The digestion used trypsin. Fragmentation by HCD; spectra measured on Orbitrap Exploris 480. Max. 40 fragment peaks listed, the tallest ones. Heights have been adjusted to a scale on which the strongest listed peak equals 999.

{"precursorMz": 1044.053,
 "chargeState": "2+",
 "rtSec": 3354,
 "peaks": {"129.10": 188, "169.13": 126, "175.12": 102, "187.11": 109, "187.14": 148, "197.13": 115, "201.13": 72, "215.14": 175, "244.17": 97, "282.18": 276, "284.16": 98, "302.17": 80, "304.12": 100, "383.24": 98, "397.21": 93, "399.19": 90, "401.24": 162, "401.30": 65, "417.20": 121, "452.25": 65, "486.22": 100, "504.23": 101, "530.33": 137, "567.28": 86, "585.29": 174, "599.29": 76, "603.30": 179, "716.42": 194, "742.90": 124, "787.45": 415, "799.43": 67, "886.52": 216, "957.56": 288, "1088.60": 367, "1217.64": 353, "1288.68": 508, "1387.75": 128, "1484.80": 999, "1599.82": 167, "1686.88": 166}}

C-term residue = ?
That is arginine (R).

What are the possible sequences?
VSLTSDPVAEMAVAWEILR
Certainty: 0.99
Next best: n/a

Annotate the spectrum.
175.12 y1 +R; 530.33 y4 +EIL; 716.42 y5 +W; 787.45 y6 +A; 886.52 y7 +V; 957.56 y8 +A; 1088.60 y9 +M; 1217.64 y10 +E; 1288.68 y11 +A; 1387.75 y12 +V; 1484.80 y13 +P; 742.90 y13++; 1599.82 y14 +D; 1686.88 y15 +S; 187.11 b2 +VS; 401.24 b4 +LT; 603.30 b6 +SD; 799.43 b8 +PV; 282.18 b3-H2O; 383.24 b4-H2O; 585.29 b6-H2O; 169.13 int. PV-CO; 187.14 int. LT-CO; 197.13 int. PV; 201.13 int. SL; 215.14 int. LT; 284.16 int. SLT-H2O; 302.17 int. SLT; 304.12 int. TSD; 397.21 int. PVAE; 399.19 int. SDPV; 417.20 int. LTSD; 599.29 int. PVAEMA

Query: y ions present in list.
y1, y4, y5, y6, y7, y8, y9, y10, y11, y12, y13, y14 and y15.

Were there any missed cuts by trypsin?
It has none.